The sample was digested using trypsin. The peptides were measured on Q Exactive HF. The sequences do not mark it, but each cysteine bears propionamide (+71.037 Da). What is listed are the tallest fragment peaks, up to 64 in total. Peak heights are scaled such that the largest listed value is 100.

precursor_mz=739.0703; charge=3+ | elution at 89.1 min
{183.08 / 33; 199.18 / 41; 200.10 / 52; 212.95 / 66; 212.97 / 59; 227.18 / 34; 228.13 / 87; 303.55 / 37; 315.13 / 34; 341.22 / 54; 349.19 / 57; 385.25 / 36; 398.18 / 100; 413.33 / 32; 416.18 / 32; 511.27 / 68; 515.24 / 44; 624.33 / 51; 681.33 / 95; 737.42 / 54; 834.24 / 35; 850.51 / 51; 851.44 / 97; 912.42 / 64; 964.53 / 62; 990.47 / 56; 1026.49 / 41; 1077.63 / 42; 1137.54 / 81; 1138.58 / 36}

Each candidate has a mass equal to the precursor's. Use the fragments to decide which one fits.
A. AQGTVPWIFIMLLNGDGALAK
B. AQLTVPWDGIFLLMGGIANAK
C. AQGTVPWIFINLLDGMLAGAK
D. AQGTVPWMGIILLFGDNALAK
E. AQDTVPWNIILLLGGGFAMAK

Select E (AQDTVPWNIILLLGGGFAMAK).

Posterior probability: 99%
Fragment annotation:
183.08 b2-NH3
200.10 b2
228.13 internal-LGG
315.13 b3
349.19 y3
416.18 b4
511.27 internal-PWNI
515.24 b5
681.33 y7
851.44 y9
912.42 b8
964.53 y10
1138.58 b10